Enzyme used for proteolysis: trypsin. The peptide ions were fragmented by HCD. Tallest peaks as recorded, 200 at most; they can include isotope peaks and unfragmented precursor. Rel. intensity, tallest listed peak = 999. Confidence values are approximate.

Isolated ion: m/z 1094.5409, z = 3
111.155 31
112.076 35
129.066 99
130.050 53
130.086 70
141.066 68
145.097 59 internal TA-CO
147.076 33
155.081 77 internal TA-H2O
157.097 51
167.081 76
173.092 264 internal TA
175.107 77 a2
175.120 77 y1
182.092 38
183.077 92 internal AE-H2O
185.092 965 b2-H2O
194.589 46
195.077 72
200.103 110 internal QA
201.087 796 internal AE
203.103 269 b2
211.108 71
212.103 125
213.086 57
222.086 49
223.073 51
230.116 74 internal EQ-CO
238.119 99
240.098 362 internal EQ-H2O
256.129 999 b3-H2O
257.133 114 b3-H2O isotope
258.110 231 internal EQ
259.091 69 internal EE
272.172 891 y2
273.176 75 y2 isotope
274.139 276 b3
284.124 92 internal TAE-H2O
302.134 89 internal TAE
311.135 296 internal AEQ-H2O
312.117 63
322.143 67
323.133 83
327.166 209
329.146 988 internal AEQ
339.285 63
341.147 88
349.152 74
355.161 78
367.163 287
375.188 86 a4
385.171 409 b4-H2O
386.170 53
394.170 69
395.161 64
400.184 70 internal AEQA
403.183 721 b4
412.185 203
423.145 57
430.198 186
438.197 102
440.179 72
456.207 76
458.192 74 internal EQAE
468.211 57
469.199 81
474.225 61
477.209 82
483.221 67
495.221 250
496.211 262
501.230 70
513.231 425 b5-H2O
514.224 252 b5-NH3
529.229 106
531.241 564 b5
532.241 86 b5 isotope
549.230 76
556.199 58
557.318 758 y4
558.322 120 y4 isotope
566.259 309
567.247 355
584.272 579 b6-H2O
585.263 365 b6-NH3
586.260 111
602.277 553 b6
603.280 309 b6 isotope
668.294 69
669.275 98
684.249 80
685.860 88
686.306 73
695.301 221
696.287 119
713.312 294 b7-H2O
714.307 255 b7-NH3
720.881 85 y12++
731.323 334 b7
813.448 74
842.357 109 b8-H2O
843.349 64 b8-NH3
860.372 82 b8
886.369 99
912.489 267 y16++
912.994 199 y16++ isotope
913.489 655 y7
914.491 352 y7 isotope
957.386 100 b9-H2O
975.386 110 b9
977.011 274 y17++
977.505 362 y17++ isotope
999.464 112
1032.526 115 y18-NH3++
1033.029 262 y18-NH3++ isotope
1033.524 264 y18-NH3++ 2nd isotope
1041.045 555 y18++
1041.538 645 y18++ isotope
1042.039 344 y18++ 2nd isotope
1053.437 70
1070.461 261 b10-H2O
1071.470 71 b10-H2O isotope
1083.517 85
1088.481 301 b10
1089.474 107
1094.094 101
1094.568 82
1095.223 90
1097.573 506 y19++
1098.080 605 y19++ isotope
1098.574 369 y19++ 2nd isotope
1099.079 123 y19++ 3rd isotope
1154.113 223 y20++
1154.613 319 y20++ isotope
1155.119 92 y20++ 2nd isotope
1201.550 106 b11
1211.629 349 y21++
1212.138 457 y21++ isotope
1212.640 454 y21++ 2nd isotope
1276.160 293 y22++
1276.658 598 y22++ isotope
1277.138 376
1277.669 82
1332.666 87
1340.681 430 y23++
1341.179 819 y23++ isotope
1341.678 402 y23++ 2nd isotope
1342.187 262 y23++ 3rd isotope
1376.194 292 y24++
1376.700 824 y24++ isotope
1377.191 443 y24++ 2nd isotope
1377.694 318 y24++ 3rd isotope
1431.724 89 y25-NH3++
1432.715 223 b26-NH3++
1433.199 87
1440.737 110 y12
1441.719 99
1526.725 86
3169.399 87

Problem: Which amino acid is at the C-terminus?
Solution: The residue is arginine (R).

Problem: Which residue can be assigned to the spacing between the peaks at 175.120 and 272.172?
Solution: The separation is 97.052, consistent with proline (P) at residue mass 97.053.

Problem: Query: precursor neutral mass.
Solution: Take the m/z, subtract 1.00728, multiply what remains by 3, and you get 3280.601 Da.

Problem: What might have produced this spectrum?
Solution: TTAEQAEEDLLQEAQALAEVLDLQDREPR (very strong, 99%)